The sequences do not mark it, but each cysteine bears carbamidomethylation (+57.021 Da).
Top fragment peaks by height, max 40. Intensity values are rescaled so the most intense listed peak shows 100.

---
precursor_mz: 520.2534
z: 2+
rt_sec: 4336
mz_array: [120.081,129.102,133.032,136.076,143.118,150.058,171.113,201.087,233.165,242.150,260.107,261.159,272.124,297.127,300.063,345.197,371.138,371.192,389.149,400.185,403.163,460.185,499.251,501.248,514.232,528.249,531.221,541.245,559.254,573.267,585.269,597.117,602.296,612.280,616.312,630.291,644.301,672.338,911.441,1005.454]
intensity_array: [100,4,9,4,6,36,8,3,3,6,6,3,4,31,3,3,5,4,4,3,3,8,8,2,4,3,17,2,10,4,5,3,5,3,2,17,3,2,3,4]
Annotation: 120.081 = immonium F, 150.058 = y1, 297.127 = y2, 630.291 = b7, 559.254 = b6, 171.113 = b2, 260.107 = int MGA, 143.118 = a2, 242.150 = b3, 602.296 = a7, 272.124 = int AAE, 371.192 = b4, 389.149 = int AEMG, 233.165 = int IF-28, 612.280 = b7-18, 201.087 = int AE, 261.159 = int IF, 403.163 = int AAEM, 541.245 = b6-18
Putative IDs:
* VAAEMGAIFM, probability 99%
Monoisotopic mass: 1038.4878 Da; Precursor error: +4.3 ppm; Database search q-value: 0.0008; Order taken from the database: V1-A2, M5-G6

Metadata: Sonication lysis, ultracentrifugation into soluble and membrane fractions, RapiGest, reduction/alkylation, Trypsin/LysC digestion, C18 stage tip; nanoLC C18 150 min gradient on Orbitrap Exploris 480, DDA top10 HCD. The digest was prepared with trypsin. Which instrument? Orbitrap Exploris 480.